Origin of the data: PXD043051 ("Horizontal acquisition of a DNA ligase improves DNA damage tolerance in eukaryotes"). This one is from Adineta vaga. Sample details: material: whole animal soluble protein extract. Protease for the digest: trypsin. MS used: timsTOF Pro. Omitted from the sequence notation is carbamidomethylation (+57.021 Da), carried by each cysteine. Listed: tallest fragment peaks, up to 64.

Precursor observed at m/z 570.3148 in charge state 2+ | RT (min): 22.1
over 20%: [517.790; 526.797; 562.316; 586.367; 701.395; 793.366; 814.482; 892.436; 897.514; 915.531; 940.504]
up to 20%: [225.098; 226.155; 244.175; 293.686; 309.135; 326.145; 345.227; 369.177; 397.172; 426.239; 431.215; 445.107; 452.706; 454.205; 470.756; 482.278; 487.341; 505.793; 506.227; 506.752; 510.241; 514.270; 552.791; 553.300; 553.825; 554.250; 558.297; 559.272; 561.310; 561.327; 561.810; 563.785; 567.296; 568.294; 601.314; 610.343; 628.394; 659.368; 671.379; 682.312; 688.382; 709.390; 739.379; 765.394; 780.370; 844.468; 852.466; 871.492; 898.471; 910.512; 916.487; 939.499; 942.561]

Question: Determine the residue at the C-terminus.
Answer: Arginine [R].

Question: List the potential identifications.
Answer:
1. SHTIDQIVAR [very high, 99%]

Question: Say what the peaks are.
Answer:
225.098  b2
293.686  y5²⁺
326.145  b3
345.227  y3
517.790  y9-H2O²⁺
526.797  y9²⁺
554.250  b5
561.310  prec-H2O²⁺
561.810  prec-NH3²⁺
562.316  prec-NH3²⁺ 13C
586.367  y5
682.312  b6
701.395  y6
814.482  y7
897.514  y8-H2O
915.531  y8